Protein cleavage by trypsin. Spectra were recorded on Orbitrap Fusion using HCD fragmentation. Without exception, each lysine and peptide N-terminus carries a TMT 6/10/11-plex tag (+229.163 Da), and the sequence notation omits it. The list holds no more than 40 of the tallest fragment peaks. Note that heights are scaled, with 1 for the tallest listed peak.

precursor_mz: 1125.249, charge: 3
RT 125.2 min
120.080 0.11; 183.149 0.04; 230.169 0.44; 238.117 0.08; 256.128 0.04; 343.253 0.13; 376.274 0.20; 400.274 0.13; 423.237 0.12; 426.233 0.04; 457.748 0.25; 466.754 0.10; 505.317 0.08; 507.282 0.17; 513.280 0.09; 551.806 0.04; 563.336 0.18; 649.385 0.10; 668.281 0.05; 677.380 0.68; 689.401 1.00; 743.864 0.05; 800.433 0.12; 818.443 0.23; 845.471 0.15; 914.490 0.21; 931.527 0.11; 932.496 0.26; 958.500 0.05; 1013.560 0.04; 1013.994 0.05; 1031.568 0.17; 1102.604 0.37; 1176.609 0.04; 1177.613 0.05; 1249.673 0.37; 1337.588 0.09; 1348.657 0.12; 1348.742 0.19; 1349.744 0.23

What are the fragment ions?
376.27: y1 +K, 505.32: y2 +E, 689.40: y4 +PS, 818.44: y5 +E, 931.53: y6 +L, 1176.61: y8 +NM, 1348.66: y10 +GD, 343.25: b1 +I, 400.27: b2 +G, 563.34: b3 +Y, 677.38: b4 +N, 845.47: b6 +PA, 932.50: b7 +S, 1031.57: b8 +V, 1102.60: b9 +A, 1249.67: b10 +F, 1348.74: b11 +V, 800.43: y5-H2O, 914.49: b7-H2O, 649.39: a4, 238.12: int(PAS-H2O), 256.13: int(PAS), 426.23: int(PASVA), 120.08: F immonium, 230.17: whole tag, 1177.61: y8 M+1, 1349.74: b11 M+1

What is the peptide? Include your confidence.
IGYNPASVAFVPISGWHGDNMLEPSEK
Chance of being right: 0.99

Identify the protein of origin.
Elongation factor 1-alpha 2 (eEF1alpha2, P05303), residues 181 to 207.